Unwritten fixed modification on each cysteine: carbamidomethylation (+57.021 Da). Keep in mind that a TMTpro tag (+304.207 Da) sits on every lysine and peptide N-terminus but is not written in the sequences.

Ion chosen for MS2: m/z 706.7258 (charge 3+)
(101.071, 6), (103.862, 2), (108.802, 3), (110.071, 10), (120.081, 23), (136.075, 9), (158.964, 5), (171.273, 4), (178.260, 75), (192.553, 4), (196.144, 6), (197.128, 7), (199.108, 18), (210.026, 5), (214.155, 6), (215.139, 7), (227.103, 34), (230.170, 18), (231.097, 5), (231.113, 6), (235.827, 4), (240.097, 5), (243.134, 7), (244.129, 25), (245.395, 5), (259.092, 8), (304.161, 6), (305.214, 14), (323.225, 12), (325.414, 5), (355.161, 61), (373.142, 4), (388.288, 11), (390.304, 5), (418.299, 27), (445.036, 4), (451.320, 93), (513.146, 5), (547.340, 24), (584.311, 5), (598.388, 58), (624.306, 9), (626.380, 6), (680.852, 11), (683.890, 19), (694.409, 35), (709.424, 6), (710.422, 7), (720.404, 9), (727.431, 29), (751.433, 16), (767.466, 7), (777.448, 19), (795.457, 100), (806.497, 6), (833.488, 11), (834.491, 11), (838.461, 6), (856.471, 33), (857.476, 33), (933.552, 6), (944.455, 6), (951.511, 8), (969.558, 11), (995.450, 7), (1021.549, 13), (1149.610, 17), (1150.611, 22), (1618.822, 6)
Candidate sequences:
* IEFTPEQIEEFK (prob. 99%)
Calculated mass: 2117.1542 Da; Mass error: +0.7 ppm; From protein: Myosin light chain 3 (Myl3, P09542); Protein positions: 53-64; Order not shown by the fragments: P5-E6
Assigned peaks:
451.32 y1
598.39 y2
727.43 y3
856.47 y4
969.56 y5
418.30 b1
547.34 b2
694.41 b3
795.46 b4
1021.55 b6
1149.61 b7
709.42 y3-H2O
838.46 y4-H2O
777.45 b4-H2O
390.30 a1
767.47 a4
199.11 internal TP
215.14 internal IE-CO
227.10 internal PE
231.10 internal EE-CO
243.13 internal IE
259.09 internal EE
355.16 internal PEQ
101.07 immonium Q
120.08 immonium F
305.21 cleaved tag
857.48 y4 isotope
1150.61 b7 isotope

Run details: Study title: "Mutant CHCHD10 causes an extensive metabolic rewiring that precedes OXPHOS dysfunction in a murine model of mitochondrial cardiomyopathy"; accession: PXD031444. The sample under study is from Mus musculus. Recorded for this sample: material: heart. Peptides were generated by digestion with trypsin. Instrument: Orbitrap Fusion Lumos, HCD.